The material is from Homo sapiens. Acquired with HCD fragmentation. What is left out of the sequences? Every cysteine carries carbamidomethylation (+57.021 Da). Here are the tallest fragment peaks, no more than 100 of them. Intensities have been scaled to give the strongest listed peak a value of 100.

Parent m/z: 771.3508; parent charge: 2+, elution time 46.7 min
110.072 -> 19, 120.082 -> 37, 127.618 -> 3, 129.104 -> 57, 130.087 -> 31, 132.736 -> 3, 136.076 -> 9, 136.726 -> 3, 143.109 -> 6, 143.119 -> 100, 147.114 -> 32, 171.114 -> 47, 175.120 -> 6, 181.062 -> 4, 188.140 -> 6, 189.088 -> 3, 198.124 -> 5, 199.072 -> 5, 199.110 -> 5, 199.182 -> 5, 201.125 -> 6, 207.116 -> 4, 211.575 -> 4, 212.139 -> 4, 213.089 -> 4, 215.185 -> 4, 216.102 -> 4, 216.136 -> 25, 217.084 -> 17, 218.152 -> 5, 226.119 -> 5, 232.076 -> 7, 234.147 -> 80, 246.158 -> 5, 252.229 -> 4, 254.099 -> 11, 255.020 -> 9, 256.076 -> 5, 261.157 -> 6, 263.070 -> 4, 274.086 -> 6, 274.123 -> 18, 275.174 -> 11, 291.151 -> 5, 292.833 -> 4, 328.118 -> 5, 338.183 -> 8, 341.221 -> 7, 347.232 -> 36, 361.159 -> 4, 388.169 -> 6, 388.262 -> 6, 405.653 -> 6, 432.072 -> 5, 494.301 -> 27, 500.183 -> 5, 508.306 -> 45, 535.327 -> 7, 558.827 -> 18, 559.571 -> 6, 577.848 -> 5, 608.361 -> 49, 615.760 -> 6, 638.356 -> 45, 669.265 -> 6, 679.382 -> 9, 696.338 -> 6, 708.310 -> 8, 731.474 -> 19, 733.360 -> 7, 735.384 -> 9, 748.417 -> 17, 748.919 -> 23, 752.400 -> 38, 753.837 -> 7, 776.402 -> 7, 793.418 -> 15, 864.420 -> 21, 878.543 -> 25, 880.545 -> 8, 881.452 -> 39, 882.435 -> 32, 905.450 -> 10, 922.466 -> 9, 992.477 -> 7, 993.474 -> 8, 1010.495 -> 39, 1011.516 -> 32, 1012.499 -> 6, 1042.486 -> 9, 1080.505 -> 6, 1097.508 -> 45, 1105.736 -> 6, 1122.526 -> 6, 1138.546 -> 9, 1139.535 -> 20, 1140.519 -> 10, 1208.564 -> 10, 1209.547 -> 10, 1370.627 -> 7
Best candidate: (carb)-ICQSEENGSFLSK
Estimated confidence: 0.90
Alternative assignments: none found
Monoisotopic mass: 1540.6828 Da
Precursor mass error: +2.8 ppm
Explained intensity: 33%
Measured neutral mass: 1540.687 Da
Residues whose order the peaks leave open: I1-S4, G8-S9
Assigned peaks:
m/z 120.082: immonium F
m/z 129.104: a1
m/z 130.087: y1-NH3
m/z 147.114: y1
m/z 216.136: y2-H2O
m/z 234.147: y2
m/z 347.232: y3
m/z 494.301: y4
m/z 638.356: y6
m/z 752.400: y7
m/z 864.420: y8-NH3
m/z 992.477: y9-H2O
m/z 993.474: y9-H2O isotope
m/z 1010.495: y9